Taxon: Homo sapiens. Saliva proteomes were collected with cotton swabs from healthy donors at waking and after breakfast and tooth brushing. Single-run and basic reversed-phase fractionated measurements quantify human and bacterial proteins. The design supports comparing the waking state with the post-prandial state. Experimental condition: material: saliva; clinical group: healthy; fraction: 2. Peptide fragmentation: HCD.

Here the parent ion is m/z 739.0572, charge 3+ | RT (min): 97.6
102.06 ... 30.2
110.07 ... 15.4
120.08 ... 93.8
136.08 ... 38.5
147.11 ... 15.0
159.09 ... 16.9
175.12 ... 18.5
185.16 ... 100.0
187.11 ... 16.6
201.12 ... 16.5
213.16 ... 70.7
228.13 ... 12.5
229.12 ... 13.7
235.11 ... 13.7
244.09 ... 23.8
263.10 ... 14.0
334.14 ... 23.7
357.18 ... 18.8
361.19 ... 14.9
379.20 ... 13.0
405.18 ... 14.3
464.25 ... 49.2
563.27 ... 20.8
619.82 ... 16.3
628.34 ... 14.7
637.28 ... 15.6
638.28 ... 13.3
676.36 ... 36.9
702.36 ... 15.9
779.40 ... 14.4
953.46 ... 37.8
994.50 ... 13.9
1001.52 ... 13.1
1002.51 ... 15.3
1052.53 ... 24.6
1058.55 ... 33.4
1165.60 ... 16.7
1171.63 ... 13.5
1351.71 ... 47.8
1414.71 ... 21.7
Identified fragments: y1 +K (147.11), y4 +PYG (464.25), y6 +TH (702.36), y8 +WL (1001.52), y9 +G (1058.55), y10 +L (1171.63), y13 +GGE (1414.71), b2 +VL (213.16), y2-NH3 (187.11), a2 (185.16), internal-LD-CO (201.12), internal-LD (229.12), internal-DF-CO (235.11), internal-GGE (244.09), internal-DF (263.10), internal-DFA (334.14), internal-GGEL (357.18), internal-FAAA (361.19), internal-DFAA (405.18), immonium E (102.06), immonium H (110.07), immonium F (120.08), immonium Y (136.08), immonium W (159.09)
Candidate peptides: {"VLLDFAAAGGELGWLTHPYGK": "90%"}
PTMs: none
Monoisotopic mass: 2214.1473 Da
Precursor mass error: +1.1 ppm
Matched intensity: 68%
Backbone bonds with an ion: 8 of 20
Taxon: Homo sapiens
Measured neutral mass: 2214.150 Da